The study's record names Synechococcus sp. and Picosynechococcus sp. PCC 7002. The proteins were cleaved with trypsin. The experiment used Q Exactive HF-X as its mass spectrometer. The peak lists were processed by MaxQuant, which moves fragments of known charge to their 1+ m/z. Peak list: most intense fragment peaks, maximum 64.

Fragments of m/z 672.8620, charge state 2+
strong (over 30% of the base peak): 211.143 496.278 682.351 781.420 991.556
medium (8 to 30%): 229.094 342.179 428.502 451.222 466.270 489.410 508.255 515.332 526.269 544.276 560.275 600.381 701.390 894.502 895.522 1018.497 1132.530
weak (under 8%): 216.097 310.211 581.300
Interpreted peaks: y3 466.270 | y4 581.300 | y5 682.351 | y6 781.420 | y7 894.502 | y8 991.556 | y8^2+ 496.278 | b4 451.222 | int(IP) 211.143 | int(PIV) 310.211
Shortlist:
1. (-17.03)-QEIPIVTDRYK - 99%
Mods: cyclisation to pyroglutamate on the N-terminus; Elemental formula: C61H97N15O19; Precursor mass error: +0.7 ppm; Explained intensity: 68%; Cleavages seen: 6 of 10; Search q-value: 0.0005; Protein match: Cytochrome b559 subunit alpha (psbE, Q8RSW3); Location: 61-71; Neutral mass: 1343.709 Da